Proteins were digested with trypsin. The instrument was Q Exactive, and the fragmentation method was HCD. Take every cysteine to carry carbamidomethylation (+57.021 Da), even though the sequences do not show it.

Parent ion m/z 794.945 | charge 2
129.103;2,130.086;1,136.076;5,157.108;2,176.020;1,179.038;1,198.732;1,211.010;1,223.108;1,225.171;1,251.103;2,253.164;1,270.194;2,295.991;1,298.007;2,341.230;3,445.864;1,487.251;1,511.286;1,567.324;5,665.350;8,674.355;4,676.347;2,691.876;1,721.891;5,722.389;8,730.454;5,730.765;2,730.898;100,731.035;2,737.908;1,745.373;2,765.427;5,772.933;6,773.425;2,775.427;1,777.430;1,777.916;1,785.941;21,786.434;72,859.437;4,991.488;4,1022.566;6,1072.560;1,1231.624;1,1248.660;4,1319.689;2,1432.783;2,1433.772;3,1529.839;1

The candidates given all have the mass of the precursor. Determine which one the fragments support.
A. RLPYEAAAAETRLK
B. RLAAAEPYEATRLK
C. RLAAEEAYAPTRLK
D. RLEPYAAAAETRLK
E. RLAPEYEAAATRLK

E, peptide RLAPEYEAAATRLK. b and y ions matched to peaks: 6 for A, 8 for B, 8 for C, 6 for D and 12 for E.

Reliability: firm, 99%
Matched peaks:
ion	m/z
y1-H2O	129.103
y1-NH3	130.086
immonium Y	136.076
b2-NH3	253.164
b2	270.194
b3	341.230
b5	567.324
b12(2+)	665.350
b13(2+)	721.891
b13(2+) isotope	722.389
y7	730.454
parent-H2O(2+)	785.941
parent-NH3(2+)	786.434
b7	859.437
y9	1022.566
b10	1072.560
y11-NH3	1231.624
y11	1248.660
y12	1319.689
y13	1432.783